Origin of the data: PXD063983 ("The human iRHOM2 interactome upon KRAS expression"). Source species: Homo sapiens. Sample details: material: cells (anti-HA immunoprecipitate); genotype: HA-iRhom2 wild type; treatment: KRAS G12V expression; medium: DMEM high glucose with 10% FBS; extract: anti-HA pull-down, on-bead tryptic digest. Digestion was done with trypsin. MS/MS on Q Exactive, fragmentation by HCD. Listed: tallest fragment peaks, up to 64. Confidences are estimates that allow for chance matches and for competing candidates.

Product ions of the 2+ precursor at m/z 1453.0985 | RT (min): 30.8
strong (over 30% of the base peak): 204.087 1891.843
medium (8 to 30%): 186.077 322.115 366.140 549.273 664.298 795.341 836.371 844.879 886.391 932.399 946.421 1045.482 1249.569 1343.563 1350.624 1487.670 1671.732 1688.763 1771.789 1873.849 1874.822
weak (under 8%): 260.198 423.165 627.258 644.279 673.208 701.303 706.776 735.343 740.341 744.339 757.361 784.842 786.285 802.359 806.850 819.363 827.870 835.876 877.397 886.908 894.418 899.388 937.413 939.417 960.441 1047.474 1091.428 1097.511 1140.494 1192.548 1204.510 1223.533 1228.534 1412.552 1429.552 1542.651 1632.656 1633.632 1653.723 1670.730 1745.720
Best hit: SN(HexNAc2Hex5)HTGFLHMDC(cam)EIK
Confidence in the match: 90%
Not ruled out: none in contention
Mods: an N-glycan of composition HexNAc2Hex5 on N2 and carbamidomethylation on C11; Calculated mass: 2904.1675 Da; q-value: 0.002; Protein match: Inactive rhomboid protein 2 (RHBDF2, Q6PJF5); Protein positions: 583-596; Measured neutral mass: 2904.182 Da; Stretches of unproven order: S1-N2, C11-E12
Annotated peaks: 186.077 is ox HexNAc-H2O, 204.087 is ox HexNAc, 260.198 is y2+, 322.115 is b3-NH3+, 366.140 is ox HexHexNAc, 423.165 is b4-NH3+, 549.273 is y4+, 627.258 is b6-NH3+, 644.279 is b6+, 664.298 is y5+, 706.776 is b12-NH3++, 735.343 is y12-H2O++, 740.341 is b7-NH3+, 744.339 is y12++, 757.361 is b7+, 795.341 is y6+, 844.879 is Y0++, 877.397 is b8-NH3+, 894.418 is b8+, 932.399 is y7+, 946.421 is Y1++, 1045.482 is y8+, 1140.494 is b10+, 1192.548 is y9+, 1249.569 is y10+, 1350.624 is y11+, 1412.552 is b12-NH3+, 1429.552 is b12+, 1487.670 is y12+, 1542.651 is b13+, 1688.763 is Y0+, 1891.843 is Y1+